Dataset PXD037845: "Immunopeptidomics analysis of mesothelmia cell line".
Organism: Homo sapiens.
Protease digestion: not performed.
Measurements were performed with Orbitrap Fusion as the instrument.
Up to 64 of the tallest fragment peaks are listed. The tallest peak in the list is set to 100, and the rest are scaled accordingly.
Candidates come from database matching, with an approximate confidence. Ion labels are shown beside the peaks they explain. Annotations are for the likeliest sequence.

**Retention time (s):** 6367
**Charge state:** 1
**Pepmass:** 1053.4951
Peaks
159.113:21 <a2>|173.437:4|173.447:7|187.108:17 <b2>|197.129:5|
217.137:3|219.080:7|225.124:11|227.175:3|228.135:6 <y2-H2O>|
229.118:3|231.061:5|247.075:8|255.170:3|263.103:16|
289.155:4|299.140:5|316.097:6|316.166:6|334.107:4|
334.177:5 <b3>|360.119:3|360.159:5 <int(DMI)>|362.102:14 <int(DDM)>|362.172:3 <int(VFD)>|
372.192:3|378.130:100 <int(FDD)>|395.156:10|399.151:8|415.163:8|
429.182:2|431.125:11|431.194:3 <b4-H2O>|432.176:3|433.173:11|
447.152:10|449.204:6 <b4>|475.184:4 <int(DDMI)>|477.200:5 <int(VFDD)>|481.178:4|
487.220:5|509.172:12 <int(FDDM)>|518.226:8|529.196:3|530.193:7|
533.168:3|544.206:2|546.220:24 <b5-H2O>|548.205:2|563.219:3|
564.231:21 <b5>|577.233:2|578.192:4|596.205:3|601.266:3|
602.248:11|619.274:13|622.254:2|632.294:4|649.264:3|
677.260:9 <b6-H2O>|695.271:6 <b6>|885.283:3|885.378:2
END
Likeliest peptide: SVFDDMINL - firm
Modified residues: none
Error: +2.8 ppm
Cleavages seen: 5 of 8
Source protein: RAD50-interacting protein 1 (RINT1, Q6NUQ1)
Protein positions: 590-598
Species: Homo sapiens